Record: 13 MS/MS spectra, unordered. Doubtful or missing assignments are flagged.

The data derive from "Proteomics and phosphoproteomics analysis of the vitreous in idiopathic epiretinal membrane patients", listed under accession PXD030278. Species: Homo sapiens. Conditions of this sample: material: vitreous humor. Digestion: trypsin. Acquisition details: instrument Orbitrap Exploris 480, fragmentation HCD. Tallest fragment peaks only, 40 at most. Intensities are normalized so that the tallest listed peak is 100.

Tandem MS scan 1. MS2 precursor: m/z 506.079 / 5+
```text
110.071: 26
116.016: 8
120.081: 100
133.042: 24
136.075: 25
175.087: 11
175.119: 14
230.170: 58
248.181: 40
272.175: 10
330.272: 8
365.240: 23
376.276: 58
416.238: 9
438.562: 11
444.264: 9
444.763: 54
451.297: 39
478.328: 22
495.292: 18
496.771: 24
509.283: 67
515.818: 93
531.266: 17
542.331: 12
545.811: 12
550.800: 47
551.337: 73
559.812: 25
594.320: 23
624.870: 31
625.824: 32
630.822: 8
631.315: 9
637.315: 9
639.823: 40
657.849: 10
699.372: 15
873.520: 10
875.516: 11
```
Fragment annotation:
| m/z | ion |
|---|---|
| 120.081 | imm F |
| 133.042 | imm C(cam) |
| 230.170 | cleaved tag |
| 376.276 | y1 |
| 416.238 | b2 |
| 444.763 | b4(2+) |
| 451.297 | y4(2+) |
| 509.283 | b5(2+) |
| 515.818 | y5(2+) |
| 531.266 | b3 |
| 542.331 | y6-H2O(2+) |
| 550.800 | b6-H2O(2+) |
| 551.337 | y6(2+) |
| 559.812 | b6(2+) |
| 624.870 | y7(2+) |
| 630.822 | b7-H2O(2+) |
| 631.315 | b7-NH3(2+) |
| 639.823 | b7(2+) |
First choice: (tmt)-ADDK(tmt)ETC(cam)FAEE(-h2o)GK(tmt)K(tmt)
Confidence: 0.75
Lower-ranked matches: (tmt)-ADDK(tmt)ETC(cam)FAE(-h2o)EGK(tmt)K(tmt), 0.15

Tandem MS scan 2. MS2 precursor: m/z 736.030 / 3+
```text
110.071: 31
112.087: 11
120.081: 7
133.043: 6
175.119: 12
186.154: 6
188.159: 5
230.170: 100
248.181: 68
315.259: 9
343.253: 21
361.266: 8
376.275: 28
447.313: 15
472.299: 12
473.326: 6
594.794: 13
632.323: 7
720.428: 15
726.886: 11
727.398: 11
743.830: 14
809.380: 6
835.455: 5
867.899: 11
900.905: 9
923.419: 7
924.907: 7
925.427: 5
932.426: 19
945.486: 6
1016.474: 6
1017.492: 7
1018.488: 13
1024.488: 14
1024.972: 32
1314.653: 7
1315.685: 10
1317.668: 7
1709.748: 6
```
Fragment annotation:
| m/z | ion |
|---|---|
| 133.043 | imm C(cam) |
| 230.170 | cleaved tag |
| 315.259 | a1 |
| 343.253 | b1 |
| 376.275 | y1 |
| 447.313 | y2 |
| 472.299 | b2 |
| 594.794 | y8(2+) |
| 632.323 | b3 |
| 720.428 | y4 |
| 835.455 | y5 |
| 867.899 | y13(2+) |
| 923.419 | y14-H2O(2+) |
| 932.426 | y14(2+) |
| 1018.488 | b7 |
First choice: (tmt)-IEC(cam)VSAETTEDC(cam)IAK(tmt) with a sodium ion in place of a proton (+21.982 Da) (unlocalised)
Confidence: 0.90

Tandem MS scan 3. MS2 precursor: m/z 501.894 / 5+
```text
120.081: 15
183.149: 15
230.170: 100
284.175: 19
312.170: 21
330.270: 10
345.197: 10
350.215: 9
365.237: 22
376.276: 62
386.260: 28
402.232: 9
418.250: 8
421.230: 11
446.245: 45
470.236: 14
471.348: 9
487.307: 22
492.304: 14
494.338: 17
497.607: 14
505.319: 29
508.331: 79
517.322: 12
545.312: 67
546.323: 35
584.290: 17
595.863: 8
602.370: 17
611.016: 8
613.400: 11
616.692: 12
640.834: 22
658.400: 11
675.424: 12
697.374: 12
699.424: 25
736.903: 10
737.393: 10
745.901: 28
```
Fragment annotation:
| m/z | ion |
|---|---|
| 230.170 | cleaved tag |
| 345.197 | b1 |
| 376.276 | y1 |
| 418.250 | a2 |
| 446.245 | b2 |
| 470.236 | y6(2+) |
| 471.348 | internal IK(tmt) |
| 487.307 | y2-H2O |
| 505.319 | y2 |
| 508.331 | b5(2+) |
| 517.322 | a3 |
| 545.312 | b3 |
| 584.290 | y8(2+) |
| 613.400 | b7(2+) |
| 616.692 | y12(3+) |
| 640.834 | y9(2+) |
| 658.400 | b4 |
| 675.424 | y4 |
| 697.374 | y10(2+) |
| 736.903 | y11-H2O(2+) |
| 737.393 | y11-NH3(2+) |
| 745.901 | y11(2+) |
First choice: (tmt)-DTVIK(tmt)PLLVEPEGLEK(tmt) + a calcium ion in place of two protons (+37.947 Da) (site open)
Confidence: 0.90

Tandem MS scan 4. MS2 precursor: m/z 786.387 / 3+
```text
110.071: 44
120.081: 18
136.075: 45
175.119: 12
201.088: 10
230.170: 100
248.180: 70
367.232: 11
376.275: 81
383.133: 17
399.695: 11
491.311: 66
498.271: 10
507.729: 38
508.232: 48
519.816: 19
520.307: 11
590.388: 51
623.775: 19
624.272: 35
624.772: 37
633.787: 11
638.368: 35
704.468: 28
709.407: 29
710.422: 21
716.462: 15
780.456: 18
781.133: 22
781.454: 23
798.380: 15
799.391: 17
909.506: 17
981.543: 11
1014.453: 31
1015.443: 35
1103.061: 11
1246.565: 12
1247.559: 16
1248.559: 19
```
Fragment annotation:
| m/z | ion |
|---|---|
| 110.071 | imm H |
| 120.081 | imm F |
| 136.075 | imm Y |
| 201.088 | internal AE |
| 230.170 | cleaved tag |
| 367.232 | b1 |
| 376.275 | y1 |
| 399.695 | b5(2+) |
| 491.311 | y2 |
| 498.271 | b2 |
| 507.729 | b7(2+) |
| 508.232 | b7(2+)+i |
| 623.775 | b9-H2O(2+) |
| 624.272 | b9-NH3(2+) |
| 624.772 | b9-NH3(2+)+i |
| 638.368 | y3 |
| 709.407 | y4 |
| 780.456 | y5 |
| 798.380 | b5 |
| 909.506 | y6 |
| 1014.453 | b7 |
First choice: (tmt)-HMNADTDYSIAEAAFN(deam)K(tmt)
Confidence: 0.99
Monoisotopic mass: 2356.1411 Da; Cleavages seen: 10 of 16

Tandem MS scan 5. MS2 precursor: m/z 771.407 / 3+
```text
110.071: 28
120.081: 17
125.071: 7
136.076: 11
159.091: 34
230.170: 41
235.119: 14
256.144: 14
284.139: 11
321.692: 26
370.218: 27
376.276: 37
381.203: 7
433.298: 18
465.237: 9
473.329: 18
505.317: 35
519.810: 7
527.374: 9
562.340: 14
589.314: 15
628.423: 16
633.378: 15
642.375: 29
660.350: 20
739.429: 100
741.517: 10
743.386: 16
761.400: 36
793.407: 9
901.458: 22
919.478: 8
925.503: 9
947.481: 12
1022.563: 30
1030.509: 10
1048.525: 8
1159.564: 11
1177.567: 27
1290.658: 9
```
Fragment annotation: none made
First choice: no reliable match

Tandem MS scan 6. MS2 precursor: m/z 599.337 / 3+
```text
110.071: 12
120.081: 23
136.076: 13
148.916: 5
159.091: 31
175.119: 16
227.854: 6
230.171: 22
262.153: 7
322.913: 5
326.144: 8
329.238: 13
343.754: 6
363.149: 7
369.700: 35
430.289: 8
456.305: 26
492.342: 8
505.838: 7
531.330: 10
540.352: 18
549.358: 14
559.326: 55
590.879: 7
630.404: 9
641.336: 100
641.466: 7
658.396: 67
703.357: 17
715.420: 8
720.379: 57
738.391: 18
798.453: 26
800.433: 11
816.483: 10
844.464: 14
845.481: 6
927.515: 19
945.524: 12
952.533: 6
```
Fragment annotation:
| m/z | ion |
|---|---|
| 159.091 | imm W |
| 175.119 | y1 |
| 230.171 | cleaved tag |
| 326.144 | y3-NH3 |
| 329.238 | b1 |
| 369.700 | y7(2+) |
| 430.289 | b2 |
| 531.330 | a3 |
| 559.326 | b3 |
| 630.404 | a4 |
| 641.336 | y6 |
| 658.396 | b4 |
| 738.391 | y7 |
| 816.483 | a5 |
| 844.464 | b5 |
| 927.515 | b6-H2O |
| 945.524 | b6 |
| 952.533 | y9 |
First choice: (tmt)-VTEVWTLPQVAGQ(-nh3)R
Confidence: 0.65
Lower-ranked matches: (tmt)-VTEVWTLPQ(-nh3)VAGQR, 0.10; another sequence or form, 0.25

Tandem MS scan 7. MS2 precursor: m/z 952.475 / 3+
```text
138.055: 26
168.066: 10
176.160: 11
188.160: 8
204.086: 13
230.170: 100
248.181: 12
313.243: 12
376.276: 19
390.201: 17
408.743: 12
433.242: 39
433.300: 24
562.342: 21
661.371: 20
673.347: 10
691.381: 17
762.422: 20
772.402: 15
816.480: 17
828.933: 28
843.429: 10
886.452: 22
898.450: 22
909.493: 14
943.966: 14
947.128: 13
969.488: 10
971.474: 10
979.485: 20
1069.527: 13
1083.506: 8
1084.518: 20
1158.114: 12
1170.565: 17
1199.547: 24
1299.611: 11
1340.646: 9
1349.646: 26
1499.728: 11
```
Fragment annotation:
| m/z | ion |
|---|---|
| 230.170 | cleaved tag |
| 376.276 | y1 |
| 390.201 | b1 |
| 433.300 | y2 |
| 562.342 | y3 |
| 691.381 | y4 |
| 762.422 | y5 |
| 828.933 | y10(2+) |
| 843.429 | b8(2+) |
| 886.452 | y11(2+) |
| 898.450 | b3 |
| 909.493 | y6 |
| 943.966 | y12(2+) |
| 969.488 | b4 |
| 979.485 | y13(2+) |
| 1069.527 | y7 |
| 1084.518 | b5 |
| 1158.114 | y14(2+) |
| 1170.565 | y8 |
| 1199.547 | b6 |
| 1299.611 | y9 |
First choice: (tmt)-C(cam)C(triox)K(tmt)ADDK(tmt)ETC(cam)FAEEGK(tmt)
Confidence: 0.90
Monoisotopic mass: 2854.3959 Da; Cleavages seen: 15 of 15

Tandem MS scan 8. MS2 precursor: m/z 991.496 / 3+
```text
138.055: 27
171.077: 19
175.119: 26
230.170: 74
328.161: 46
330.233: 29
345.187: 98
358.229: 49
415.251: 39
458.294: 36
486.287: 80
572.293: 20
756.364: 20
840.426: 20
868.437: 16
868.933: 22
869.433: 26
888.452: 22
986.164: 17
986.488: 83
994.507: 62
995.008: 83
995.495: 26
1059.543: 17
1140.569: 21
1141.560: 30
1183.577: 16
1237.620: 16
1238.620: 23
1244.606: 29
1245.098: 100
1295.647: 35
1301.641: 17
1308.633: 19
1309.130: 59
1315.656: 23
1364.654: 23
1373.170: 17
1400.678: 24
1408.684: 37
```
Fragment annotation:
| m/z | ion |
|---|---|
| 171.077 | internal P(ox)G |
| 175.119 | y1 |
| 230.170 | cleaved tag |
| 328.161 | y3-NH3 |
| 330.233 | a1 |
| 345.187 | y3 |
| 358.229 | b1 |
| 415.251 | b2 |
| 458.294 | a3 |
| 486.287 | b3 |
| 756.364 | y8 |
| 868.437 | b17(2+) |
| 868.933 | b17(2+)+i |
| 869.433 | b17(2+)+2i |
| 1140.569 | y12 |
| 1237.620 | y13 |
| 1238.620 | y13+i |
First choice: (tmt)-QGAP(ox)GASGDRGP(ox)P(ox)GPVGPP(ox)GLTGPAGEP(ox)GR
Confidence: 0.20
Lower-ranked matches: (tmt)-QGAP(ox)GASGDRGPP(ox)GP(ox)VGPP(ox)GLTGPAGEP(ox)GR, 0.15; another sequence or form, 0.65

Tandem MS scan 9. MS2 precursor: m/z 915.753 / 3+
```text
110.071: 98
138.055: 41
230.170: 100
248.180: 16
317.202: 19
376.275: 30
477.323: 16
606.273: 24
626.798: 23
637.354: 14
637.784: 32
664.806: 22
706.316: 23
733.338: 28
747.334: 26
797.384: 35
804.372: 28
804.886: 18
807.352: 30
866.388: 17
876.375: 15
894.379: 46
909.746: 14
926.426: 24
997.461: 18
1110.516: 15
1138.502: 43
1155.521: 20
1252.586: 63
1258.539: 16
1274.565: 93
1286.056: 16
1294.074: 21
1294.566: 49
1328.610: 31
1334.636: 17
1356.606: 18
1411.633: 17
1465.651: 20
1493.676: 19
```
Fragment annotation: none made
First choice: unknown

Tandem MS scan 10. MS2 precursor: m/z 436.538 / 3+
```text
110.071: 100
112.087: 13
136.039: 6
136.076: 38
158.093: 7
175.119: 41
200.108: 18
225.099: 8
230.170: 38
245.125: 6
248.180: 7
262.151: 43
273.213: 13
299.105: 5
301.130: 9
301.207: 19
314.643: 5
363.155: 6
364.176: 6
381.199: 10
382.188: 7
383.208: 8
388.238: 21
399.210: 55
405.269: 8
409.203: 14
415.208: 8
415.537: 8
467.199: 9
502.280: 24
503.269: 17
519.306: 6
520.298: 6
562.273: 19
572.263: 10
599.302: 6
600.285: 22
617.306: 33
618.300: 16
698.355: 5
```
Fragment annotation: none made
First choice: unknown

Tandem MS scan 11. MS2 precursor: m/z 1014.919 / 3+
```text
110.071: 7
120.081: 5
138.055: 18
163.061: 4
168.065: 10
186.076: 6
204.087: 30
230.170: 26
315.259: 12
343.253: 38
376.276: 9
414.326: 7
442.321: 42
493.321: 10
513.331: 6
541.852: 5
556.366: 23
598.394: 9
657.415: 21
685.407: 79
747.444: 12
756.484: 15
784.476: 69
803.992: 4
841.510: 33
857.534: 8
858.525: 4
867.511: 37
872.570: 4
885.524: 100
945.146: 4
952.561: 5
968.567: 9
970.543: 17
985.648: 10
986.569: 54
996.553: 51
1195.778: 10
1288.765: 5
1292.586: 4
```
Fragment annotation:
| m/z | ion |
|---|---|
| 110.071 | imm H |
| 120.081 | imm F |
| 230.170 | cleaved tag |
| 376.276 | y1 |
| 493.321 | b5(2+) |
| 513.331 | y2 |
| 541.852 | b6(2+) |
| 598.394 | b7(2+) |
| 747.444 | y4 |
| 803.992 | b11(2+) |
| 872.570 | b4 |
| 985.648 | b5 |
| 1195.778 | b7 |
First choice: (tmt)-K(tmt)GEVLPLPEANFPSFPLPHHK(tmt) via the M+1 peak
Confidence: 0.35
Lower-ranked matches: (tmt)-K(tmt)GEVLPLPEAN(deam)FPSFPLPHHK(tmt), 0.35; another sequence or form, 0.30

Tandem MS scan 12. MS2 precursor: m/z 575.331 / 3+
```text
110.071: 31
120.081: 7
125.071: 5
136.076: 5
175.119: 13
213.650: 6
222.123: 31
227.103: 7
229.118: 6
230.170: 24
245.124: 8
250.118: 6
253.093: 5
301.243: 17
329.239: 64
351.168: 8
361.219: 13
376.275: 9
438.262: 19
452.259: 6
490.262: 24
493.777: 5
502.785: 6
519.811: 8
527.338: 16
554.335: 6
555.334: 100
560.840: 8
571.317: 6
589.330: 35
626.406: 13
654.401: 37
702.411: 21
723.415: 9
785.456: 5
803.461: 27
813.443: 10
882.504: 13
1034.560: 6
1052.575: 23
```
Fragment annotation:
| m/z | ion |
|---|---|
| 175.119 | y1 |
| 230.170 | cleaved tag |
| 245.124 | y2-NH3 |
| 301.243 | a1 |
| 329.239 | b1 |
| 361.219 | y3 |
| 490.262 | y4 |
| 571.317 | y5-H2O |
| 589.330 | y5 |
| 702.411 | y6 |
| 785.456 | y7-H2O |
| 803.461 | y7 |
| 882.504 | y8-H2O |
First choice: (tmt)-VPQ(-nh3)VSTPTLVEVSR
Confidence: 0.70
Lower-ranked matches: another sequence or form, 0.30

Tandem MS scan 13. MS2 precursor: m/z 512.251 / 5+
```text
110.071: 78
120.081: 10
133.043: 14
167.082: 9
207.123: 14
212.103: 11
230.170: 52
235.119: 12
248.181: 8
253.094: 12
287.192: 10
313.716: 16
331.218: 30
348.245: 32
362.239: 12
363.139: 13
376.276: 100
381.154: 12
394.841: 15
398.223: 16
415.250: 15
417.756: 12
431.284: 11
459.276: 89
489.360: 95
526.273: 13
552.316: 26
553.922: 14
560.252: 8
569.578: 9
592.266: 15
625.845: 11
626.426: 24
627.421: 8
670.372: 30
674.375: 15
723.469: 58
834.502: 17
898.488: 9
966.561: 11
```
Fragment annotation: none made
First choice: no reliable match